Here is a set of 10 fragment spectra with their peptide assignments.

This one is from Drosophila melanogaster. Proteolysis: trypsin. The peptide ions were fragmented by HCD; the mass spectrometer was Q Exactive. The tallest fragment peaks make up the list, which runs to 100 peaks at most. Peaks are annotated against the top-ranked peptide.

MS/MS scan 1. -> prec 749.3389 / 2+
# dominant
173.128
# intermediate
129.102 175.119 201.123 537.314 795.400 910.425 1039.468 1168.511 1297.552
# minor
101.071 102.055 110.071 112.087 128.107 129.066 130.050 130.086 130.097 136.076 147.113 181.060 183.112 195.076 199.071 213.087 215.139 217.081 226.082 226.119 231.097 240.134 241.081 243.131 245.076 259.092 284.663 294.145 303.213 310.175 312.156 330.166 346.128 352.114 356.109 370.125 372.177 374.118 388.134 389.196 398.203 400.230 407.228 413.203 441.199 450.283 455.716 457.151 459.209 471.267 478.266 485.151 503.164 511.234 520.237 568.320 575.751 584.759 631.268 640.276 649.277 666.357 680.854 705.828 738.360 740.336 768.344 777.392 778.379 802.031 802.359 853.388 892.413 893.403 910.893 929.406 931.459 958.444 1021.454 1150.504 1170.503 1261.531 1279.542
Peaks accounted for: y1 at 175.119, y2 at 303.213, y3 at 450.283, y4 at 537.314, y5 at 666.357, y6 at 795.400, y6++ at 398.203, y7 at 910.425, y7++ at 455.716, y8 at 1039.468, y8++ at 520.237, y9 at 1168.511, y9++ at 584.759, y10 at 1297.552, y10++ at 649.277, y11++ at 705.828, b2 at 201.123, b3 at 330.166, b4 at 459.209, y6-H2O at 777.392, y6-NH3 at 778.379, y6-H2O++ at 389.196, y7-H2O at 892.413, y7-NH3 at 893.403, y8-H2O at 1021.454, y8-H2O++ at 511.234, y9-H2O at 1150.504, y9-H2O++ at 575.751, y10-H2O at 1279.542, y10-H2O++ at 640.276, b2-H2O at 183.112, b3-H2O at 312.156, b4-H2O at 441.199, a2 at 173.128, parent-H2O++ at 740.336, internal ES-H2O at 199.071, internal ES at 217.081, internal EE-CO at 231.097, internal EE-H2O at 241.081, internal ED at 245.076, internal EE at 259.092, internal EED-H2O at 356.109, internal EEE-H2O at 370.125, internal LEE at 372.177, internal EED at 374.118, internal EEE at 388.134, internal EEED at 503.164, immonium E at 102.055, immonium R-NH3 at 112.087
Putative IDs:
  SLEEEDEESFKR	very strong, 99%
Monoisotopic mass: 1496.6631 Da
Explained intensity: 80%
Bonds covered: 11 of 11
Protein match: Large ribosomal subunit protein uL18 (RpL5, Q9W5R8)
Measured neutral mass: 1496.663 Da

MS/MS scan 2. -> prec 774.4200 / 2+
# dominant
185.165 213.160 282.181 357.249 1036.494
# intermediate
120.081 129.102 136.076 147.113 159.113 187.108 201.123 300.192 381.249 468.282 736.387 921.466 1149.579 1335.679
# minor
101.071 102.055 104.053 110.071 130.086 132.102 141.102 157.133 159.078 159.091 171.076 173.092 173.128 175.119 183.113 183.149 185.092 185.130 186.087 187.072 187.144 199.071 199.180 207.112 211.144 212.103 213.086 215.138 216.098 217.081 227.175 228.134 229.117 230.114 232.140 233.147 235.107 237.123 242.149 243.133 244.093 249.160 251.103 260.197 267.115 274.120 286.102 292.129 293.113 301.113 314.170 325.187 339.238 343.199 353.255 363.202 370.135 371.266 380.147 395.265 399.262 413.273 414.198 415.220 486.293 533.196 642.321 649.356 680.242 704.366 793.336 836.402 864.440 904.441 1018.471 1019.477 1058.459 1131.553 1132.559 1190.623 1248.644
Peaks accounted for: y1 at 147.113, y2 at 260.197, y3 at 357.249, y4 at 486.293, y5 at 649.356, y6 at 736.387, y7 at 864.440, y8 at 921.466, y9 at 1036.494, y10 at 1149.579, y11 at 1248.644, y12 at 1335.679, b2 at 213.160, b3 at 300.192, b4 at 399.262, y1-H2O at 129.102, y1-NH3 at 130.086, y3-H2O at 339.238, y4-H2O at 468.282, y8-NH3 at 904.441, y10-NH3 at 1132.559, b3-H2O at 282.181, b4-H2O at 381.249, a2 at 185.165, a4 at 371.266, internal SV-CO at 159.113, internal LS-CO at 173.128, internal LS-H2O at 183.113, internal PL-CO at 183.149, internal GQ at 186.087, internal SV at 187.108, internal LS at 201.123, internal PL at 211.144, internal QS at 216.098, internal ID at 229.117, internal SY at 251.103, internal YE at 293.113, internal DGQ at 301.113, internal SYE at 380.147, internal LSVI at 413.273, internal IDGQ at 414.198, internal SVID at 415.220, immonium Q at 101.071, immonium E at 102.055, immonium Y at 136.076
Putative IDs:
  VLSVIDGQSYEPLK	very strong, 99%
Monoisotopic mass: 1546.8243 Da
Explained intensity: 75%
Bonds covered: 12 of 13
Protein match: 26S proteasome non-ATPase regulatory subunit 1 (Rpn2, Q9V3P6)
Measured neutral mass: 1546.825 Da

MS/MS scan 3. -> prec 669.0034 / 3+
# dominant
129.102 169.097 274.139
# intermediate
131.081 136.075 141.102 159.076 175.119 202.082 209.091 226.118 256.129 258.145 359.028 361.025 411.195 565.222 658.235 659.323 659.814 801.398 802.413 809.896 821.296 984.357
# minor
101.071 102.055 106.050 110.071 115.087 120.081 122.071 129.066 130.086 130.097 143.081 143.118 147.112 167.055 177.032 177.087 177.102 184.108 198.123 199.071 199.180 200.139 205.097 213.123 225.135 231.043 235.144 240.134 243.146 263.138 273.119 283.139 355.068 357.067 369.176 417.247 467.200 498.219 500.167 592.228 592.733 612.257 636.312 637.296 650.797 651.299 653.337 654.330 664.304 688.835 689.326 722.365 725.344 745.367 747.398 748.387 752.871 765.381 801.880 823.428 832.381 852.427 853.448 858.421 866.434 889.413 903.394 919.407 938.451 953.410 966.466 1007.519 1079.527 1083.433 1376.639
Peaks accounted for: y1 at 106.050, y2 at 177.087, y3 at 274.139, b2 at 243.146, b5++ at 263.138, b6 at 653.337, b9 at 1007.519, b14++ at 752.871, b15++ at 809.896, b16++ at 866.434, y2-H2O at 159.076, y3-H2O at 256.129, b2-H2O at 225.135, b2-NH3 at 226.118, b6-NH3 at 636.312, internal PAA at 240.134, internal PGQ at 283.139, internal PAAE at 369.176, internal PGQQ at 411.195, internal PAAEE at 498.219, internal PGQQPE at 637.296, immonium Q at 101.071, immonium E at 102.055
Putative IDs:
  NKPGQQPEKPAAEENLPAS	very strong, 98%
Monoisotopic mass: 2003.9912 Da
Explained intensity: 27%
Bonds covered: 9 of 18
Measured neutral mass: 2003.988 Da

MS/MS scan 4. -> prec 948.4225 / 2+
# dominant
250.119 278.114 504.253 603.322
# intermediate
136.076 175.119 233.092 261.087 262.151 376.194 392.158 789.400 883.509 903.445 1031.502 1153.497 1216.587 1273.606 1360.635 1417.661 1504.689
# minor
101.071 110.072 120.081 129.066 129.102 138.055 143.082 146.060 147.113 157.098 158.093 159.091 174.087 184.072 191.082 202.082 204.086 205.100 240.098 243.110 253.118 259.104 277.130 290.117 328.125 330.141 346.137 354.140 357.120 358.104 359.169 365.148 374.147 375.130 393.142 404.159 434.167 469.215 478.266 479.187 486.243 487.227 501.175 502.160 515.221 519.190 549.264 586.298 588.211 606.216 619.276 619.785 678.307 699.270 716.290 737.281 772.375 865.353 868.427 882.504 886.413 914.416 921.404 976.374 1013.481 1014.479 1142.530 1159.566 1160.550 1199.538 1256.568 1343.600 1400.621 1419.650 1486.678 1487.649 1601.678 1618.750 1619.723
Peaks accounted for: y1 at 175.119, y2 at 262.151, y3 at 376.194, y4 at 504.253, y5 at 603.322, y6 at 789.400, y7 at 903.445, y8 at 1031.502, y9 at 1159.566, y10 at 1216.587, y11 at 1273.606, y12 at 1360.635, y13 at 1417.661, y14 at 1504.689, b2 at 278.114, b3 at 392.158, b4 at 479.187, b8 at 737.281, b9 at 865.353, y1-NH3 at 158.093, y3-NH3 at 359.169, y4-H2O at 486.243, y4-NH3 at 487.227, y5-NH3 at 586.298, y6-NH3 at 772.375, y7-NH3 at 886.413, y8-NH3 at 1014.479, y9-NH3 at 1142.530, y11-NH3 at 1256.568, y12-NH3 at 1343.600, y13-NH3 at 1400.621, y14-H2O at 1486.678, b2-NH3 at 261.087, b3-H2O at 374.147, b3-NH3 at 375.130, b6-NH3 at 606.216, b10-NH3 at 976.374, a2 at 250.119, internal NS-CO at 174.087, internal NS-H2O at 184.072, internal NS at 202.082, internal QN at 243.110, internal NSG at 259.104, internal QNS at 330.141, internal NSGS at 346.137, internal YNS at 365.148, immonium Q at 101.071, immonium Y at 136.076, immonium W at 159.091
Putative IDs:
  NYNSGSGGQQNWVQNSR	very strong, 99%
Monoisotopic mass: 1894.8306 Da
Explained intensity: 77%
Bonds covered: 15 of 16
Measured neutral mass: 1894.830 Da

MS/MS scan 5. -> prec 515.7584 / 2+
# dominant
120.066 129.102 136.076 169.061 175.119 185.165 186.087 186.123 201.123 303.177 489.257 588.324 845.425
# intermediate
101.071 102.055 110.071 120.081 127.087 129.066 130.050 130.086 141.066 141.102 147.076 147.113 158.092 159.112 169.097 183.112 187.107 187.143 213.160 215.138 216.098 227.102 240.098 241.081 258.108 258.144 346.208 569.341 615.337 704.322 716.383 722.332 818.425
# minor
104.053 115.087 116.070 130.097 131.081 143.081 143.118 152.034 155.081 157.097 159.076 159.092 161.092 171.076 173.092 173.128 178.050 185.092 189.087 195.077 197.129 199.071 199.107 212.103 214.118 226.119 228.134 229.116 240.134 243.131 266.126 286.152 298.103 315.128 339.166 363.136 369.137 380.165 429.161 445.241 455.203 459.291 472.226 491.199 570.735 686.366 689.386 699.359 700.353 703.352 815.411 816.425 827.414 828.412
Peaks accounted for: y1 at 175.119, y3 at 303.177, y4 at 489.257, y5 at 588.324, y6 at 716.383, y7 at 845.425, b2 at 186.087, b3 at 315.128, y3-NH3 at 286.152, y4-NH3 at 472.226, y6-NH3 at 699.359, y7-H2O at 827.414, b2-NH3 at 169.061, b3-NH3 at 298.103, a2 at 158.092, immonium Q at 101.071, immonium E at 102.055, immonium W at 159.092, y7-H2O M+1 at 828.412
Putative IDs:
  GQEQVWGAR	very strong, 99%
Monoisotopic mass: 1029.4992 Da
Explained intensity: 31%
Bonds covered: 6 of 8
Protein match: Interferon-related developmental regulator 1 (Ifrd1, Q9VQI5)
Measured neutral mass: 1029.502 Da

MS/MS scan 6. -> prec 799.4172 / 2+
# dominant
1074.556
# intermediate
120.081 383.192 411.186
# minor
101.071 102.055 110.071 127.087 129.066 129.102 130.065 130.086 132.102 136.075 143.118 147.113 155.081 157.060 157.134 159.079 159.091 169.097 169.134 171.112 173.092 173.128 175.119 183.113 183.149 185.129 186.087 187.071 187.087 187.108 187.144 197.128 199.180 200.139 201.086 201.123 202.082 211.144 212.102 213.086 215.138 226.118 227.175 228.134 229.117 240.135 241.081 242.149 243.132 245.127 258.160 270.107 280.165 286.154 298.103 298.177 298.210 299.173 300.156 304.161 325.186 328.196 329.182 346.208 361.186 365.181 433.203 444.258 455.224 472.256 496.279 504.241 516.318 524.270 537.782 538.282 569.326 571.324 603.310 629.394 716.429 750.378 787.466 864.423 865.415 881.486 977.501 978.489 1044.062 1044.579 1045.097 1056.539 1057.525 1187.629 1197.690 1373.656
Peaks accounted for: y1 at 175.119, y2 at 304.161, y3 at 433.203, y4 at 504.241, y5 at 603.310, y6 at 750.378, y7 at 864.423, y8 at 977.501, y9 at 1074.556, y9++ at 537.782, y10 at 1187.629, b2 at 241.081, b3 at 298.103, b4 at 411.186, b5 at 524.270, y2-H2O at 286.154, y9-H2O at 1056.539, y9-NH3 at 1057.525, b9-NH3 at 978.489, a2 at 213.086, a3 at 270.107, a4 at 383.192, a5 at 496.279, internal GL-CO at 143.118, internal GL at 171.112, internal AE-CO at 173.092, internal IP-CO at 183.149, internal EG at 187.071, internal LI-CO at 199.180, internal LN-CO at 200.139, internal AE at 201.086, internal IP at 211.144, internal LI at 227.175, internal LN at 228.134, internal EGL at 300.156, internal PLN at 325.186, internal NFV at 361.186, internal PLNF at 472.256, internal PLNFV at 571.324, immonium Q at 101.071, immonium E at 102.055, immonium F at 120.081, y9++ M+1 at 538.282
Putative IDs:
  [Gln->pyro-Glu]-QEGLIPLNFVAEER	very strong, 99%
Monoisotopic mass: 1596.8148 Da
Explained intensity: 70%
Bonds covered: 12 of 13
Protein match: Tyrosine-protein kinase Src64B (Src64B, P00528)
Measured neutral mass: 1596.820 Da

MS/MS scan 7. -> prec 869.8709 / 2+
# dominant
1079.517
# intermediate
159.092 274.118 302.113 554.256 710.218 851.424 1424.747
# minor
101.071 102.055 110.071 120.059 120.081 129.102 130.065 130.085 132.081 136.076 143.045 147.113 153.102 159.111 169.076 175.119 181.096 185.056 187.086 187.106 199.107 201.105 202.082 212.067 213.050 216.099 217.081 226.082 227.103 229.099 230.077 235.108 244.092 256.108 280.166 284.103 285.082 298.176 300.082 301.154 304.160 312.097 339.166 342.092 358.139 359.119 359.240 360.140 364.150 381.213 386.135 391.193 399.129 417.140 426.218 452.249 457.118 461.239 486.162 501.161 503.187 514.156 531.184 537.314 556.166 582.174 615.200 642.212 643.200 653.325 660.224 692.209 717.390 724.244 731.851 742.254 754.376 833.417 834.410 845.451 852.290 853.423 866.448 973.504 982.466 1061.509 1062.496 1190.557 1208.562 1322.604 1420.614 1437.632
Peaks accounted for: y1 at 175.119, y2 at 304.160, y3 at 391.193, y4 at 554.256, y5 at 653.325, y6 at 754.376, y7 at 851.424, y7++ at 426.218, y8 at 982.466, y9 at 1079.517, y10 at 1208.562, y11 at 1322.604, y12 at 1437.632, b2 at 302.113, b3 at 417.140, b4 at 531.184, b5 at 660.224, y7-H2O at 833.417, y9-H2O at 1061.509, y9-NH3 at 1062.496, y10-H2O at 1190.557, y12-NH3 at 1420.614, b2-H2O at 284.103, b3-H2O at 399.129, b4-NH3 at 514.156, b5-H2O at 642.212, b5-NH3 at 643.200, a2 at 274.118, a4 at 503.187, internal PT-H2O at 181.096, internal PT at 199.107, internal PM-CO at 201.105, internal DN-CO at 202.082, internal NE-CO at 216.099, internal SE at 217.081, internal NE-H2O at 226.082, internal EP at 227.103, internal PM at 229.099, internal DN at 230.077, internal NE at 244.092, internal PTV-H2O at 280.166, internal PTV at 298.176, internal DNE at 359.119, internal PTVY at 461.239, immonium E at 102.055, immonium Y at 136.076, immonium W at 159.092
Putative IDs:
  DWDNEPMPTVYSER	very strong, 99%
Monoisotopic mass: 1737.7305 Da
Explained intensity: 63%
Bonds covered: 12 of 13
Measured neutral mass: 1737.727 Da

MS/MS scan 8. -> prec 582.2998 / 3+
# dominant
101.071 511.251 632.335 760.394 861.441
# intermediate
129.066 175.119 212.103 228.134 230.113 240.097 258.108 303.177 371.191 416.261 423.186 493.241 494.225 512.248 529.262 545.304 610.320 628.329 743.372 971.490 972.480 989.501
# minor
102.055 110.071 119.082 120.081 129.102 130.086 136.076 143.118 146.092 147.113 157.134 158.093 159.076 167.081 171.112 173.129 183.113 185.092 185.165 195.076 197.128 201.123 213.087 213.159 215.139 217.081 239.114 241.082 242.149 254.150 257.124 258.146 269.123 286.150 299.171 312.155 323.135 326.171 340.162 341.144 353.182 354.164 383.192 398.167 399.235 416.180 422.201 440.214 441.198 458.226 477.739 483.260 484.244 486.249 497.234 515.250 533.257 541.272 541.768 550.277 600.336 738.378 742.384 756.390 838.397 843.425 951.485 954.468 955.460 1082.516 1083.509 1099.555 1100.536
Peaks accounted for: y1 at 175.119, y2 at 303.177, y3 at 416.261, y4 at 545.304, y5 at 632.335, y6 at 760.394, y7 at 861.441, y8 at 989.501, b2 at 258.108, b3 at 371.191, b4 at 458.226, b5 at 529.262, b6 at 628.329, b7 at 756.390, y1-NH3 at 158.093, y2-NH3 at 286.150, y3-NH3 at 399.235, y6-H2O at 742.384, y6-NH3 at 743.372, y7-H2O at 843.425, y8-H2O at 971.490, y8-NH3 at 972.480, y8-H2O++ at 486.249, y9-H2O at 1099.555, y9-NH3 at 1100.536, y9-H2O++ at 550.277, b2-H2O at 240.097, b2-NH3 at 241.082, b3-H2O at 353.182, b3-NH3 at 354.164, b4-H2O at 440.214, b4-NH3 at 441.198, b5-H2O at 511.251, b6-H2O at 610.320, b7-H2O at 738.378, a1 at 101.071, a2 at 230.113, a6 at 600.336, internal AV-CO at 143.118, internal SA at 159.076, internal AV at 171.112, internal LS-CO at 173.129, internal LS-H2O at 183.113, internal LS at 201.123, internal SE at 217.081, internal VQ at 228.134, internal LQ at 242.149, internal QQ at 257.124, internal SAV at 258.146, internal AVQ at 299.171, immonium E at 102.055
Putative IDs:
  QELSAVQQTQSELQR	very strong, 99%
Monoisotopic mass: 1743.8751 Da
Explained intensity: 70%
Bonds covered: 13 of 14
Protein match: Aluminum tubes, isoform G (alt, Q960Y8)
Measured neutral mass: 1743.878 Da

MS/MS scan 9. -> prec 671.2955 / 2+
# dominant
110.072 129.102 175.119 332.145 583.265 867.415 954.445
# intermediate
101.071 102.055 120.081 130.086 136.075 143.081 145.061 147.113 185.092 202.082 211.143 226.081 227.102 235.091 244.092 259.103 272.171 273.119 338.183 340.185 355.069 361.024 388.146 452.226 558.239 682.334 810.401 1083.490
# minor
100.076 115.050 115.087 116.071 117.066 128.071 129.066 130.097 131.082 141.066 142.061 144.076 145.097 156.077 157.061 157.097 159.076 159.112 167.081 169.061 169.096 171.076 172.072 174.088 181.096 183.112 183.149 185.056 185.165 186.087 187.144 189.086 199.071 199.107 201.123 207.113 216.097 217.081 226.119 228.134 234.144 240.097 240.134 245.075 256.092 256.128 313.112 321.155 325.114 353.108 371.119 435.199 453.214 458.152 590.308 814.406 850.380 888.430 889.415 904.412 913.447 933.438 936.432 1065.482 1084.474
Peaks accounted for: y1 at 175.119, y2 at 338.183, y3 at 452.226, y4 at 583.265, y5 at 682.334, y7 at 867.415, y8 at 954.445, y9 at 1083.490, b2 at 145.061, b3 at 259.103, b4 at 388.146, y2-NH3 at 321.155, y3-NH3 at 435.199, y7-NH3 at 850.380, y8-H2O at 936.432, y9-H2O at 1065.482, b4-NH3 at 371.119, b5-NH3 at 458.152, a2 at 117.066, internal SGQ at 273.119, immonium Q at 101.071, immonium E at 102.055, immonium Y at 136.075
Putative IDs:
  SGNESGQVMNYR	very strong, 99%
Monoisotopic mass: 1340.5779 Da
Explained intensity: 40%
Bonds covered: 9 of 11
Protein match: U5 small nuclear ribonucleoprotein TSSC4 (Dmel\CG6674, Q9VT74)
Measured neutral mass: 1340.576 Da

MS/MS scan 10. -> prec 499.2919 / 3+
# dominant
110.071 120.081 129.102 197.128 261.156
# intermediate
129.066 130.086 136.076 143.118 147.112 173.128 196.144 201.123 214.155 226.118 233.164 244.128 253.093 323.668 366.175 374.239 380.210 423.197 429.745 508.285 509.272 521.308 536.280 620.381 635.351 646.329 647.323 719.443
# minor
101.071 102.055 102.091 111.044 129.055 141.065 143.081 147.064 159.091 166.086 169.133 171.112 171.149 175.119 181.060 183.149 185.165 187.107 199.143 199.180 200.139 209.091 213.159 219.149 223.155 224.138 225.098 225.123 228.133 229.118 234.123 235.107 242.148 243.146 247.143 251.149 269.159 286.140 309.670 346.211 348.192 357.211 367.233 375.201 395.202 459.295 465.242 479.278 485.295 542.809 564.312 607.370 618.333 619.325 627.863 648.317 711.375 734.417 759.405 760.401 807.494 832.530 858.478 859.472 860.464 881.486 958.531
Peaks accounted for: y1 at 147.112, y2 at 261.156, y3 at 374.239, y4 at 521.308, y5 at 620.381, y6 at 719.443, y7 at 832.530, y8++ at 485.295, y9++ at 542.809, y11++ at 627.863, b2 at 242.148, y1-H2O at 129.102, y1-NH3 at 130.086, y2-H2O at 243.146, y2-NH3 at 244.128, y3-NH3 at 357.211, b2-H2O at 224.138, b2-NH3 at 225.123, b5-H2O at 509.272, b6-H2O at 646.329, b6-H2O++ at 323.668, b7-H2O at 759.405, b7-NH3 at 760.401, b7-H2O++ at 380.210, b8-H2O at 858.478, b8-NH3 at 859.472, b8-H2O++ at 429.745, b9-NH3 at 958.531, b9-H2O++ at 479.278, a1 at 101.071, a2 at 214.155, internal IG-CO at 143.118, internal IG at 171.112, internal VV-CO at 171.149, internal IV-CO at 185.165, internal VV at 199.143, internal IN-CO at 200.139, internal ID-CO at 201.123, internal IV at 213.159, internal VF-CO at 219.149, internal HI-CO at 223.155, internal DH-CO at 225.098, internal IN at 228.133, internal ID at 229.118, internal VF at 247.143, internal HI at 251.149, internal DH at 253.093, internal GID at 286.140, internal VVF at 346.211, internal IDH at 366.175, internal FIN at 375.201, internal GIDH at 423.197, internal IVVF at 459.295, internal DHIV at 465.242, immonium H at 110.071, immonium F at 120.081
Putative IDs:
  QIGIDHIVVFINK	very strong, 99%
Monoisotopic mass: 1494.8558 Da
Explained intensity: 65%
Bonds covered: 10 of 12
Measured neutral mass: 1494.854 Da